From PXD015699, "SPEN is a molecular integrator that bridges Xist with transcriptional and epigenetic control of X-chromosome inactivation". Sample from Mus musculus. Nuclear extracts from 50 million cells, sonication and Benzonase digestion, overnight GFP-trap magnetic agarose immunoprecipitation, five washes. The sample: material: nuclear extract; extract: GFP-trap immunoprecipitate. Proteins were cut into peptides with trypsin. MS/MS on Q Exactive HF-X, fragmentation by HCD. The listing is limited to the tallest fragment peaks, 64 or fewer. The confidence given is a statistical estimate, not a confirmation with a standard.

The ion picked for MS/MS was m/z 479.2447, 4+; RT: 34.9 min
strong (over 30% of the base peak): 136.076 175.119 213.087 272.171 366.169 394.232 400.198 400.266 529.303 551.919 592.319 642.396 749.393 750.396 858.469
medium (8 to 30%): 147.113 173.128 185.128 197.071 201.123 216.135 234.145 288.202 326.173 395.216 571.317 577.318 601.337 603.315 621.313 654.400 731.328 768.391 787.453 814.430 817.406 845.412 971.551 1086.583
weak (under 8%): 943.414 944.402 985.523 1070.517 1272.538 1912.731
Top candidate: SDKREDPDLSELEKPR
Match confidence: 0.99
Elemental formula: C79H132N24O31 | Share of listed intensity explained: 41% | Cleavages seen: 9 of 15 | Source protein: Sister chromatid cohesion protein PDS5 homolog B (Pds5b, Q4VA53) | Residues: 1198-1213 | Organism: Mus musculus | Measured neutral mass: 1912.950 Da | Order not fixed by the main ion series: S1-D6, S10-E11
Explained peaks: 175.119: y(1) | 272.171: y(2) | 326.173: internal-PDL | 366.169: b(6)^2 | 395.216: y(10)^3 | 400.266: y(3) | 529.303: y(4) | 592.319: y(10)^2 | 642.396: y(5) | 731.328: b(6) | 858.469: y(7) | 943.414: b(8) | 971.551: y(8) | 1086.583: y(9)